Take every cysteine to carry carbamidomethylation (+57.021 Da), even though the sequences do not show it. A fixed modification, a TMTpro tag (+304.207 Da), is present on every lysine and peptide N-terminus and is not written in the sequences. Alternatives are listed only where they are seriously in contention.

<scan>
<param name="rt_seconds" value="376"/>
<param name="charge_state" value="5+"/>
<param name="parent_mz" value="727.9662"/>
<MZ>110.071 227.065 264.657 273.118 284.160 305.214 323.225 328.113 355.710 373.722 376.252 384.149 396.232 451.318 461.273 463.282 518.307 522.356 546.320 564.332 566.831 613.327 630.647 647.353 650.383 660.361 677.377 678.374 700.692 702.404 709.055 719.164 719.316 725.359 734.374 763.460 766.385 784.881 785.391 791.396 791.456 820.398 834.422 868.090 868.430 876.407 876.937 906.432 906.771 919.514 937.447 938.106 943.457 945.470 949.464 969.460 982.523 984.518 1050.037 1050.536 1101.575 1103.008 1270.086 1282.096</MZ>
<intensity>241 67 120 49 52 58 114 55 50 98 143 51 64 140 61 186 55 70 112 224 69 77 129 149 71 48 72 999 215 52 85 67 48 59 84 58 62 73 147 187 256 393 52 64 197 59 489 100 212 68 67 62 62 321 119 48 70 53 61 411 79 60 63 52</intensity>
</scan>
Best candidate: ASTNIQDTEGNTPLHLACDEERVEEAK
Posterior probability: 99%
Elemental formula: C139[13C]14H249N39[15N]4O56S
Calculated mass: 3634.8030 Da
Bond coverage: 18 of 26
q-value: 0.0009
From protein: 26S proteasome non-ATPase regulatory subunit 10 (PSMD10, O75832)
Organism: Homo sapiens
Interpreted peaks: immonium H (110.071), int GNT (273.118), whole tag (305.214), b1 (376.252), y1 (451.318), b2 (463.282), y6++ (518.307), y2 (522.356), b3-H2O (546.320), b3 (564.332), y13+++ (630.647), y8++ (647.353), b4-H2O (660.361), b4 (678.374), y15+++ (700.692), y16+++ (734.374), a5 (763.460), y10++ (784.881), y18+++ (791.396), b5 (791.456), y11++ (820.398), y20+++ (868.090), y12-NH3++ (868.430), y12++ (876.937), y21+++ (906.432), y21+++ isotope (906.771), b6 (919.514), y13++ (945.470), y15++ (1050.536)

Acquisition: The sample comes from Homo sapiens. Cleavage enzyme: trypsin. Instrument: Orbitrap Astral, HCD.